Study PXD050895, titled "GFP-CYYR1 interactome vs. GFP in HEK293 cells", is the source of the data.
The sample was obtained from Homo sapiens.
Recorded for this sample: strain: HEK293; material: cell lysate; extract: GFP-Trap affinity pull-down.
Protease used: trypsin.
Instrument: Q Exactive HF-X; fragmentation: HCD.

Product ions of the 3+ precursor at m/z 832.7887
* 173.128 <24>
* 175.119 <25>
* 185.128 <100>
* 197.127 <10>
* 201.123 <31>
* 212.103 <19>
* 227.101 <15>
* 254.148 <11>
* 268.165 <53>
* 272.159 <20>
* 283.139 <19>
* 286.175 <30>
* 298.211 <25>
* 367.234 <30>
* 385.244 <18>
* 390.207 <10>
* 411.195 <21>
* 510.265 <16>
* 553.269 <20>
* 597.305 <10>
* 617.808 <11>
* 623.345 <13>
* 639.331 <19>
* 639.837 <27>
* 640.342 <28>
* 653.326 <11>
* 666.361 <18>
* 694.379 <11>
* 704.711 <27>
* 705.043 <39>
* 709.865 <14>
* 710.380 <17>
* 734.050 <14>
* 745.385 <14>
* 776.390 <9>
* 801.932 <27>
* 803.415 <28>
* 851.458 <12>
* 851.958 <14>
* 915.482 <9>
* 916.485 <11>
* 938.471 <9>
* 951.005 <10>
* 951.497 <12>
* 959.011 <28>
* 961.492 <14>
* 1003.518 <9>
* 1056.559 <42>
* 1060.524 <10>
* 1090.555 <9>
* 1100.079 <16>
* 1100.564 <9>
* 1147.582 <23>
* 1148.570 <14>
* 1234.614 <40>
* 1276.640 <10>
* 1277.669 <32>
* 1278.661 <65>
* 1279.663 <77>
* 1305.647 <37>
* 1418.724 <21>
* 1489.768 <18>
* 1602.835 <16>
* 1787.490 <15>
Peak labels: {"y1 +R": 175.12, "y3 +NT": 390.21, "y4 +Y": 553.27, "y5 +L": 666.36, "y6 +H": 803.42, "y7 +I": 916.49, "y8 +S": 1003.52, "y9 +S": 1090.56, "y10 +G": 1147.58, "y11 +S": 1234.61, "y11 2+": 617.81, "y12 +A": 1305.65, "y12 2+": 653.33, "y13 +L": 1418.72, "y13 2+": 709.87, "y14 +A": 1489.77, "y14 2+": 745.39, "y15 +L": 1602.84, "y15 2+": 801.93, "y16 2+ +V": 851.46, "y17 2+ +Q": 915.48, "y18 2+ +A": 951.01, "y20 2+ +PN": 1056.56, "y21 2+ +S": 1100.08, "b2 +LA": 185.13, "b3 +L": 298.21, "b4 +S": 385.24, "b4-H2O": 367.23, "int. LS-CO": 173.13, "int. LS": 201.12, "int. PN": 212.10, "int. ALS-H2O": 254.15, "int. ALS": 272.16, "int. PNA": 283.14, "int. PNAQ": 411.20, "int. PNAQV": 510.27, "int. PNAQVL": 623.35, "y16 2+ isotope": 851.96}
Sequences that fit:
1. LALSPNAQVLALASGSSIHLYNTR [near certain]
Modifications: none; Formula: C110H182N32O34; Calculated monoisotopic mass: 2495.3496 Da; Precursor error: -2.1 ppm; Explained intensity: 57%; Cleavages seen: 20 of 23; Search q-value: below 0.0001; Taxon: Homo sapiens; Measured neutral mass: 2495.344 Da